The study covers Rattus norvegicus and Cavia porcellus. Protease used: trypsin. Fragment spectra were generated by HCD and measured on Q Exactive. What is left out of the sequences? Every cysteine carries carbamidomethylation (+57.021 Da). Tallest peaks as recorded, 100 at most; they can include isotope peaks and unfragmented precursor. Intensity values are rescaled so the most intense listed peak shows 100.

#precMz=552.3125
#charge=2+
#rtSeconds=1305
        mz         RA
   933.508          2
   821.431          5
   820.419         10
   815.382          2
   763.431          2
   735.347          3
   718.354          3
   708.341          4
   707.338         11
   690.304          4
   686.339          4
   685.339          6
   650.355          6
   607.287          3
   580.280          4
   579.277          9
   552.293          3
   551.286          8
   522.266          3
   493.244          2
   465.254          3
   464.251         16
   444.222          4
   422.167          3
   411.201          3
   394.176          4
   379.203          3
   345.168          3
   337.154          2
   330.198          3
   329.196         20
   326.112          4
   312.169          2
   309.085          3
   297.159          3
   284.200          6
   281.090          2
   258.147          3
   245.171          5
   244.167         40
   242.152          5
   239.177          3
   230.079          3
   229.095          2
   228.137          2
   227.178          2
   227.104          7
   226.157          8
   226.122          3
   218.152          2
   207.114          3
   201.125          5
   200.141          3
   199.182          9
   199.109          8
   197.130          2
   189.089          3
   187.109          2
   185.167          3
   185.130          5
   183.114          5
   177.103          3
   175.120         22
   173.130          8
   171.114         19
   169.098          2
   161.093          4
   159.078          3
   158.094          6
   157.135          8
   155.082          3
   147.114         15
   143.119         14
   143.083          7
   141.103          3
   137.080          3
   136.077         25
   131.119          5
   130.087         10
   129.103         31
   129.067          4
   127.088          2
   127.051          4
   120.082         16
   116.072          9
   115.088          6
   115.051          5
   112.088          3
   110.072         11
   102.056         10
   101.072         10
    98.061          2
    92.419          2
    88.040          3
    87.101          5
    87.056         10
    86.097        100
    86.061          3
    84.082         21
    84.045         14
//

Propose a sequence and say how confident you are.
{"VAILQDSTTR": 0.99}

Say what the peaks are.
84.05 is Imm-Q-NH3, 86.10 is Imm-L/I, 87.10 is Imm-L/I+i, 88.04 is Imm-D, 101.07 is Imm-Q, 112.09 is Imm-R-NH3, 143.12 is a2, 158.09 is y1-NH3, 171.11 is b2, 175.12 is y1, 284.20 is b3, 345.17 is y6-H2O^2, 464.25 is y4, 465.25 is y4+i, 579.28 is y5, 580.28 is y5+i, 690.30 is y6-NH3, 707.34 is y6, 708.34 is y6+i, 820.42 is y7, 933.51 is y8

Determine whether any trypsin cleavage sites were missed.
No.